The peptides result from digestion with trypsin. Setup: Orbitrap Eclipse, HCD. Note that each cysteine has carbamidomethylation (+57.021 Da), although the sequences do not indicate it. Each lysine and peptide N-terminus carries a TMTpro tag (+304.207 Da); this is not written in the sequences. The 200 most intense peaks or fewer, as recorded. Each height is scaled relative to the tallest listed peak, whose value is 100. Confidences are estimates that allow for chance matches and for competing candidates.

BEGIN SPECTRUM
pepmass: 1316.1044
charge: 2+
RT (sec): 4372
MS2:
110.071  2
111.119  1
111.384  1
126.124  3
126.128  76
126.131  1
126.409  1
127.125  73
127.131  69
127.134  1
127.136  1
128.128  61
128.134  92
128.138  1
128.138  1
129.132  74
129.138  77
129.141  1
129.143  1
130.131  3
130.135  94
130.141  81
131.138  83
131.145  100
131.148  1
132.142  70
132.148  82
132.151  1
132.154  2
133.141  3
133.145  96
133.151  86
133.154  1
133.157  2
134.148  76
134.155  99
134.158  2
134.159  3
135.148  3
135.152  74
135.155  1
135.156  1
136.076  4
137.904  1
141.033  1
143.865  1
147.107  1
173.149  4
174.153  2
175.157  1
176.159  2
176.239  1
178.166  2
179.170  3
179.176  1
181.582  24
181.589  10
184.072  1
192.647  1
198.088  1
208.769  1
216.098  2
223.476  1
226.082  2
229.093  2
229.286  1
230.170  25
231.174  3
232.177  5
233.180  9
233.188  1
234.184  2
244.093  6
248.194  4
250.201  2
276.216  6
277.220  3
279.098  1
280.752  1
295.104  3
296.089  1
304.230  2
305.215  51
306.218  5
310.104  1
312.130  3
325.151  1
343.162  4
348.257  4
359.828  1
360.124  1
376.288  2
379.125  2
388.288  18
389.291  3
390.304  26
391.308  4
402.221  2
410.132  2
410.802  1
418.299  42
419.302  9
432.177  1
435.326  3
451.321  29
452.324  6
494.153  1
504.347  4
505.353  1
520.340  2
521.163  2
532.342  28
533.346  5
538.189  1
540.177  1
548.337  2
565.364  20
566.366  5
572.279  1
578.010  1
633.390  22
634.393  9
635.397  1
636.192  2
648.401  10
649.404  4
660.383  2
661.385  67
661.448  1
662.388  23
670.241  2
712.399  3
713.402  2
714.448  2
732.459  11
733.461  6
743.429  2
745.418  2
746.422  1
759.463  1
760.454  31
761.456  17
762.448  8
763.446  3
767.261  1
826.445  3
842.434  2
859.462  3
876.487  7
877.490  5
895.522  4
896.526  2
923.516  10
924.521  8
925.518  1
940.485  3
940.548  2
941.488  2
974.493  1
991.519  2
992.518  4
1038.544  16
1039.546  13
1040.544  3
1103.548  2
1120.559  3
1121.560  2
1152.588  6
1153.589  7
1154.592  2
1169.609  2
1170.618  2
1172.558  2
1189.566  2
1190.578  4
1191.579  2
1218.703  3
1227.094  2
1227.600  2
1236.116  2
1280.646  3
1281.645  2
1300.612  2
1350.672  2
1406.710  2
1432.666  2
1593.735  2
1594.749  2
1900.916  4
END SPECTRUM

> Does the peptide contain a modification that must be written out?
Yes, record phosphorylation on S9 and oxidation on M14.

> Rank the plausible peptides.
LNEVYDNQS(ph)EDNNM(ox)NK
Confidence: 99%

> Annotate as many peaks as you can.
{"126.124": "tag reporter", "126.128": "tag reporter", "126.131": "tag reporter", "127.125": "tag reporter", "127.131": "tag reporter", "127.134": "tag reporter", "127.136": "tag reporter", "128.128": "tag reporter", "128.134": "tag reporter", "128.138": "tag reporter", "128.138": "tag reporter", "129.132": "tag reporter", "129.138": "tag reporter", "129.141": "tag reporter", "129.143": "tag reporter", "130.131": "tag reporter", "130.135": "tag reporter", "130.141": "tag reporter", "131.138": "tag reporter", "131.145": "tag reporter", "131.148": "tag reporter", "132.142": "tag reporter", "132.148": "tag reporter", "132.151": "tag reporter", "132.154": "tag reporter", "133.141": "tag reporter", "133.145": "tag reporter", "133.151": "tag reporter", "133.154": "tag reporter", "133.157": "tag reporter", "134.148": "tag reporter", "134.155": "tag reporter", "134.158": "tag reporter", "134.159": "tag reporter", "135.148": "tag reporter", "135.152": "tag reporter", "135.155": "tag reporter", "135.156": "tag reporter", "136.076": "Imm-Y", "216.098": "NE-CO internal", "226.082": "NE-H2O internal", "229.093": "NN internal", "244.093": "NE internal", "279.098": "YD internal", "305.215": "intact tag", "306.218": "intact tag isotope", "325.151": "NEV-H2O internal", "343.162": "NEV internal", "390.304": "a1", "391.308": "a1 isotope", "418.299": "b1", "419.302": "b1 isotope", "451.321": "y1", "452.324": "y1 isotope", "504.347": "a2", "505.353": "a2 isotope", "532.342": "b2", "533.346": "b2 isotope", "548.337": "y2-NH3", "565.364": "y2", "566.366": "y2 isotope", "633.390": "a3", "634.393": "a3 isotope", "635.397": "a3 2nd isotope", "648.401": "y3-CH4SO", "649.404": "y3-CH4SO isotope", "661.385": "b3", "662.388": "b3 isotope", "712.399": "y3", "713.402": "y3 isotope", "732.459": "a4", "733.461": "a4 isotope", "743.429": "b4-NH3", "760.454": "b4", "761.456": "b4 isotope", "762.448": "y4-CH4SO", "763.446": "y4-CH4SO isotope", "826.445": "y4", "876.487": "y5-CH4SO", "877.490": "y5-CH4SO isotope", "895.522": "a5", "896.526": "a5 isotope", "923.516": "b5", "924.521": "b5 isotope", "925.518": "b5 2nd isotope", "940.485": "y5", "941.488": "y5 isotope", "991.519": "y6-CH4SO", "1038.544": "b6", "1039.546": "b6 isotope", "1040.544": "b6 2nd isotope", "1120.559": "y7-CH4SO", "1121.560": "y7-CH4SO isotope", "1152.588": "b7", "1153.589": "b7 isotope", "1154.592": "b7 2nd isotope", "1280.646": "b8", "1281.645": "b8 isotope", "1593.735": "b11-H3PO4", "1594.749": "b11-H3PO4 isotope"}

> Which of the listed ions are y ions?
y1, y2, y3, y4 and y5.